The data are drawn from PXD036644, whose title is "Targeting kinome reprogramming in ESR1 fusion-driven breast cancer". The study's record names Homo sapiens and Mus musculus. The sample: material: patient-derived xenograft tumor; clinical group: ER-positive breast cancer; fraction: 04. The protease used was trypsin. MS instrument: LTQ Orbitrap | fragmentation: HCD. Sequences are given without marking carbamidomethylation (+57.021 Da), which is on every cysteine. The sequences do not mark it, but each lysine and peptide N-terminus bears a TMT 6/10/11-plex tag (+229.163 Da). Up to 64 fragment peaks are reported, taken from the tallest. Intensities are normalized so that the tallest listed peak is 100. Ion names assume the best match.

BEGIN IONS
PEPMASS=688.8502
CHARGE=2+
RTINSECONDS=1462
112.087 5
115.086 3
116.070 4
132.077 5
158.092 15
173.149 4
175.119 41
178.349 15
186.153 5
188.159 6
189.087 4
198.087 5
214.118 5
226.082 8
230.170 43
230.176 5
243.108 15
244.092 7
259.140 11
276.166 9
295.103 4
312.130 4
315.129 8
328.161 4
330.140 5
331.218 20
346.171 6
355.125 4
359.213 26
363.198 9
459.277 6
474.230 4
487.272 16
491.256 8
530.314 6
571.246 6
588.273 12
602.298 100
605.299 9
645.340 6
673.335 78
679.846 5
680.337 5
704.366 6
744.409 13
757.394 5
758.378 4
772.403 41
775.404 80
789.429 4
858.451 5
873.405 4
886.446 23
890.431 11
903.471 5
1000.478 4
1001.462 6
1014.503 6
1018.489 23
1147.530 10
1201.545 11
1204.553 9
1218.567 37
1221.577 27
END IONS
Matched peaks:
- 175.119: y1
- 276.166: y2
- 363.198: y3
- 491.256: y4
- 605.299: y5
- 704.366: y6
- 775.404: y7
- 890.431: y8
- 1018.489: y9
- 359.213: b1
- 487.272: b2
- 602.298: b3
- 673.335: b4
- 772.403: b5
- 886.446: b6
- 1014.503: b7
- 158.092: y1-NH3
- 259.140: y2-NH3
- 346.171: y3-NH3
- 474.230: y4-NH3
- 588.273: y5-NH3
- 757.394: y7-H2O
- 758.378: y7-NH3
- 873.405: y8-NH3
- 1000.478: y9-H2O
- 1001.462: y9-NH3
- 331.218: a1
- 459.277: a2
- 645.340: a4
- 744.409: a5
- 858.451: a6
- 679.846: precursor-H2O++
- 680.337: precursor-NH3++
- 189.087: internal-ST
- 214.118: internal-VN
- 243.108: internal-NQ
- 244.092: internal-QD
- 312.130: internal-NQS-H2O
- 315.129: internal-QDA
- 330.140: internal-NQS
- 112.087: imm(R-NH3)
- 230.170: tag ion
Putative peptide: EQDAVNQSTR (almost certain)
Formula: C52[13C]4H94N17[15N]O22 | Error: -2.6 ppm | Explained intensity: 79% | Cleavages seen: 9 of 9 | Taxon: Mus musculus | Neutral mass: 1375.686 Da